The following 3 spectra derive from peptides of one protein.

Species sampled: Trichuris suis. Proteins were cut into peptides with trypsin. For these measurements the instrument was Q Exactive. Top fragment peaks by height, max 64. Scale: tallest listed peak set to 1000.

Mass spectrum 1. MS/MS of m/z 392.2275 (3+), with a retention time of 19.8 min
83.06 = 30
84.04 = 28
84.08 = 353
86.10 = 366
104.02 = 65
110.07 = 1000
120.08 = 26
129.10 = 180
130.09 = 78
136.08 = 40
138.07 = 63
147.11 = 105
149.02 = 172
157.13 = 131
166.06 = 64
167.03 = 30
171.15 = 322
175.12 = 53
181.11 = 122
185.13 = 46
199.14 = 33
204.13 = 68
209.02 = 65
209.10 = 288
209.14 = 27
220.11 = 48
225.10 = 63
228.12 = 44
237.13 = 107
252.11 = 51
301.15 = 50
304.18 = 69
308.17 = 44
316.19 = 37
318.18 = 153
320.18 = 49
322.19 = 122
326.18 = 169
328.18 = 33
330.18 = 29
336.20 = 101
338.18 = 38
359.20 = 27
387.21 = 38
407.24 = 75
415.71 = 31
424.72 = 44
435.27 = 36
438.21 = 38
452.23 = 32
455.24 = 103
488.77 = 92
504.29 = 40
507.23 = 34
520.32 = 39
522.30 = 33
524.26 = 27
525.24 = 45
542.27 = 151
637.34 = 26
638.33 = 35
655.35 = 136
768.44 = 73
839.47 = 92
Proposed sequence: VVHAILSHNGK - 0.99
Identified fragments:
ion	m/z
imm K-NH3	84.08
imm L/I	86.10
imm H	110.07
y1-H2O+	129.10
y1-NH3+	130.09
y1+	147.11
internal AI-CO	157.13
a2+	171.15
internal HA-CO	181.11
internal AI	185.13
b2+	199.14
y2+	204.13
internal HA	209.10
internal VH-CO	209.14
internal SH	225.10
y4++	228.12
internal VH	237.13
internal HN	252.11
y3-NH3+	301.15
internal VHA	308.17
y3+	318.18
internal HAI	322.19
y9+++	326.18
y6++	328.18
b3+	336.20
internal LSH	338.18
y10+++	359.20
b4+	407.24
internal HAIL	435.27
y4-NH3+	438.21
internal LSHN	452.23
y4+	455.24
y9++	488.77
b5+	520.32
y5-H2O+	524.26
y5-NH3+	525.24
y5+	542.27
y6-H2O+	637.34
y6-NH3+	638.33
y6+	655.35
y7+	768.44
y8+	839.47

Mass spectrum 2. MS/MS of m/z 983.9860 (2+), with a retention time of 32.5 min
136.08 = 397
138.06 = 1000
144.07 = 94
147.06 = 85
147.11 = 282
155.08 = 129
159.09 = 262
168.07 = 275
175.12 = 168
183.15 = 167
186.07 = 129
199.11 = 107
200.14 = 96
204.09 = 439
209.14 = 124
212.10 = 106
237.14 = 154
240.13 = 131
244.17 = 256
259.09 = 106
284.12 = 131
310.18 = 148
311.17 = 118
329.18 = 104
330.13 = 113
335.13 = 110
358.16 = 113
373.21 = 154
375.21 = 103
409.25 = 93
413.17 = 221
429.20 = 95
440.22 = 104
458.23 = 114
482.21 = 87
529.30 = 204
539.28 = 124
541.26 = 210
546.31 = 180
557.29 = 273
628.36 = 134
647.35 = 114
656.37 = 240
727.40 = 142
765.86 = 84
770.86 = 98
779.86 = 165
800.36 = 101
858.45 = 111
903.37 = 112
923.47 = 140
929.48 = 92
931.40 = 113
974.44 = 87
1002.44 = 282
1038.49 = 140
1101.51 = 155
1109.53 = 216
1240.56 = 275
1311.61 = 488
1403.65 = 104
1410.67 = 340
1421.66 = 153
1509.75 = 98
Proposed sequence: KAEEVVAMADEFTHVYK - 0.99
Identified fragments:
ion	m/z
imm Y	136.08
y1+	147.11
b2+	200.14
internal HV-CO	209.14
internal HV	237.14
internal EE	259.09
y2+	310.18
b3-H2O+	311.17
b3+	329.18
internal AEE	330.13
internal EEV	358.16
y3+	409.25
internal AEEV	429.20
b4-H2O+	440.22
b4+	458.23
a5+	529.30
b5-H2O+	539.28
y4+	546.31
b5+	557.29
y5+	647.35
b6+	656.37
b7+	727.40
b14-H2O++	770.86
b14++	779.86
b8+	858.45
y7+	923.47
b9+	929.48
y8+	1038.49
y9+	1109.53
y10+	1240.56
y11+	1311.61
b13-H2O+	1403.65
y12+	1410.67
b13+	1421.66
y13+	1509.75

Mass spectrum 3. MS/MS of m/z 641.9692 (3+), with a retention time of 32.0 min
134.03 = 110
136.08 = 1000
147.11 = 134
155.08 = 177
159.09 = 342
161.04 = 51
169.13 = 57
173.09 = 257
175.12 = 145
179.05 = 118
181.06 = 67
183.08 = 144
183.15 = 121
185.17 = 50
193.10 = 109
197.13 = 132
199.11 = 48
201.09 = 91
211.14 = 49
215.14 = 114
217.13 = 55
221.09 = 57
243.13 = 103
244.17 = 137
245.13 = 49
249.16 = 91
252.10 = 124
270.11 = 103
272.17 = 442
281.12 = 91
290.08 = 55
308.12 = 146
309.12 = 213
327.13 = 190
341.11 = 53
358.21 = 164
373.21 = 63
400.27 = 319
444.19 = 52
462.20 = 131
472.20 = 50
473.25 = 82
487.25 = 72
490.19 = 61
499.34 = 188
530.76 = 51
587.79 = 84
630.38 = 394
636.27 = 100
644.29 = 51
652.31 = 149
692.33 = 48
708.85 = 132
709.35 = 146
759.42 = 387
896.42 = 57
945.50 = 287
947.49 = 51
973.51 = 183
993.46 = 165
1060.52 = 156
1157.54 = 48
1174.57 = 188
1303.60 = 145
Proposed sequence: EASGYLENDWEMVKPR - 0.99
Identified fragments:
ion	m/z
imm Y	136.08
imm W	159.09
a2+	173.09
y1+	175.12
b2-H2O+	183.08
internal GY-CO	193.10
b2+	201.09
internal LE-CO	215.14
internal GY	221.09
internal LE	243.13
b3-H2O+	270.11
y2+	272.17
internal SGY	308.12
b4-H2O+	327.13
y3+	400.27
y7++	473.25
b5-H2O+	490.19
y4+	499.34
y8++	530.76
y9++	587.79
y5+	630.38
y10++	652.31
y11++	708.85
y11++ isotope	709.35
y6+	759.42
y7+	945.50
y8+	1060.52
y9-NH3+	1157.54
y9+	1174.57
y10+	1303.60

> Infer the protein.
Calreticulin (M513_04102, A0A085NG03).

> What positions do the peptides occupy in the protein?
VVHAILSHNGK (146-156), KAEEVVAMADEFTHVYK (161-177), EASGYLENDWEMVKPR (195-210).

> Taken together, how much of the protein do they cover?
Sequence coverage: 44/423 residues, 10%.